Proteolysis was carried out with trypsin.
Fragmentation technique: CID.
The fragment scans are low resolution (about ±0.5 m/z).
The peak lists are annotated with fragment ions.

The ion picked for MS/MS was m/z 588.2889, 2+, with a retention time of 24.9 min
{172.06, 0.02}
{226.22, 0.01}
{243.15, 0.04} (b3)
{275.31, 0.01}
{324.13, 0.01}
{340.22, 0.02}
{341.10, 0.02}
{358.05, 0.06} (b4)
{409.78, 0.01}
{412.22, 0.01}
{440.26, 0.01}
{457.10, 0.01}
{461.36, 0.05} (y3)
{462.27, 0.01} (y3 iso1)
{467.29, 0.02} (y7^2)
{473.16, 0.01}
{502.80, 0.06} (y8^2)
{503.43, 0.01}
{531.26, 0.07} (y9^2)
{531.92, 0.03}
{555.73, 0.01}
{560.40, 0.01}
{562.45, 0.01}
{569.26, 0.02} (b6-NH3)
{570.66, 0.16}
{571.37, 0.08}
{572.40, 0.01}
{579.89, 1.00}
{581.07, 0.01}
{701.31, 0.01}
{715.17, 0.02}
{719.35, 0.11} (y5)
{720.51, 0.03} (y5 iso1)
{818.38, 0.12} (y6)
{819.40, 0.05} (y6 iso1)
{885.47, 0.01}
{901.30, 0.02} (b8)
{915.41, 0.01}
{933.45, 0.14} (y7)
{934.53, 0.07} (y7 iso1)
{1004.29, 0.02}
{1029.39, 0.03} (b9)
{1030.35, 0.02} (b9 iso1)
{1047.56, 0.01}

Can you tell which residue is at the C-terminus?
Lysine, K.

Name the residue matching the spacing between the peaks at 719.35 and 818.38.
It works out to 99.03, which fits valine (V) (residue mass 99.07).

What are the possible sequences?
NGADVEEWKK, 99%